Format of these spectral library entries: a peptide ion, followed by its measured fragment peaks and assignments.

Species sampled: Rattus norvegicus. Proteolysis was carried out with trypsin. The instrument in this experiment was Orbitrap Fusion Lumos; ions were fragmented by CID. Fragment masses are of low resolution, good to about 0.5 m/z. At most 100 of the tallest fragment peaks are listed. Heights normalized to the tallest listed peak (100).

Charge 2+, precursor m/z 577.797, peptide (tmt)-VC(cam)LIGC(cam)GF
166.10|1
177.15|2
218.12|3
223.15|16 y2
275.09|2
329.29|3 b1
358.23|6
376.26|1
383.16|9 y3
386.67|6
394.50|1
395.24|11
405.14|1
421.17|4
422.17|7 y4-H2O
440.14|62 y4
440.93|3
445.91|2
449.16|1
449.80|34
452.76|2
454.69|1
464.28|1
466.78|18
467.87|1
489.34|3 b2
490.42|2
495.23|16
501.17|5
506.38|2
509.02|4
521.29|3
523.28|3
528.36|2
534.12|3
543.40|1
546.90|2
547.51|1
549.37|2
553.27|15 y5
554.22|2 y5 isotope
554.85|4
556.90|1
559.54|2
562.53|2
563.91|2
565.87|2
568.10|2
568.79|62 precursor-H2O^2
569.84|1
572.03|2
602.36|19 b3
620.21|2
620.96|3
666.31|3 y6
700.57|8
708.45|3
712.62|1
714.60|2
715.44|100 b4
716.41|4 b4 isotope
751.19|4
763.09|1
772.46|15 b5
807.43|2
826.36|3 y7
899.51|1
932.50|56 b6
933.57|2 b6 isotope
989.51|13 b7
990.14|1
Confidence: 0.85
Close rivals: (tmt)-VC(cam)IIGC(cam)GF 0.10

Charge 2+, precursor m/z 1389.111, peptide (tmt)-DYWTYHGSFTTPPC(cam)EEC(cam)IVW
484.19|2
613.35|3
664.40|2
694.42|2 b3
773.32|5
795.36|4 b4
858.37|2
880.44|9
886.44|10
940.63|3 b5-H2O
957.58|4
958.57|5 b5
972.02|2
985.50|26
986.51|2
987.37|2
993.64|3
1036.50|4
1067.64|2 a6
1068.51|1
1070.42|2
1086.55|2
1092.42|3 y8
1094.62|3
1095.55|13 b6
1096.64|1 b6 isotope
1101.00|7
1126.68|2
1135.60|4
1143.48|1
1151.62|1
1152.59|4 b7
1166.92|3
1170.56|1
1171.95|6
1173.83|1
1181.07|16 b17^2
1182.92|1
1187.58|2
1189.57|100 y9
1190.60|9 y9 isotope
1191.47|2
1192.16|8
1205.66|2
1214.68|1
1221.67|1
1223.77|11
1228.67|4
1237.63|38 b18^2
1238.42|1
1239.56|7 b8
1256.01|1
1257.68|1
1264.19|1
1265.35|3
1269.32|5
1273.07|6
1278.17|9 b19-H2O^2
1278.97|1
1287.18|92 b19^2
1288.39|6
1290.63|5 y10
1324.80|1
1335.52|1
1340.43|1
1343.72|2
1353.10|1
1357.05|1
1357.73|1
1358.53|5
1361.69|1
1367.30|2
1368.70|6 b9-H2O
1370.92|6
1371.83|1
1374.60|1
1460.74|1
1469.75|11 b10-H2O
1478.82|1
1487.74|4 b10
1525.99|1
1526.80|7
1538.73|1
1544.80|10
1545.58|1
1551.91|1
1552.82|22
1553.95|2
1560.82|3 a11
1569.97|4
1570.86|66 b11-H2O
1572.50|1
1587.72|2
1588.88|34 b11
1589.95|3 b11 isotope
1615.60|1
1625.84|1
1682.84|4 y14
1819.86|4 y15
1982.95|1
Confidence: 0.99

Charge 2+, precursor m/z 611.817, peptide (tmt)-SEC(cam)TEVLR
175.18|5 y1
230.14|13
271.24|7 y2-NH3
299.48|6
317.23|6 b1
364.14|5
376.18|31
377.24|4
387.32|33 y3
409.61|7
419.14|5
422.92|16
427.22|5
433.24|6
446.26|24 b2
459.90|10
467.86|4
489.35|28
495.40|6
508.87|6
512.48|7
515.08|6
516.15|8
517.65|7
525.53|5
526.35|6
532.01|6
533.34|6
539.13|5
542.60|6
555.27|8
556.90|5
558.05|5
559.10|8
561.75|18
562.86|5
565.56|18
566.32|27
567.44|7
568.19|8
572.02|5
572.94|8
575.76|15
576.58|10
578.30|10 a3
580.21|41
581.47|12
583.61|5
584.81|6
585.91|5
586.86|5
588.33|19 b3-H2O
589.63|31
590.68|71
593.98|25
595.35|21
596.19|9
596.96|7
598.30|15
599.39|12
600.18|10
601.27|10
602.30|12
602.95|100 precursor-H2O^2
604.01|9
605.87|13
631.14|9
674.47|5
680.23|7
681.32|5
698.33|6
700.75|5
702.28|8
704.22|5
707.29|9 b4
716.26|7
717.41|6
734.25|7
777.40|32 y6
781.29|5
804.57|5
808.43|5 a5
829.21|9
830.28|5
836.32|87 b5
837.07|7
838.52|11
839.73|7
847.38|11
906.35|17 y7
935.43|63 b6
989.46|7
993.41|17
1020.53|5 a7
1048.55|44 b7
1064.58|29
1065.56|23
1066.50|55
1067.57|11
1068.48|10
Confidence: 0.99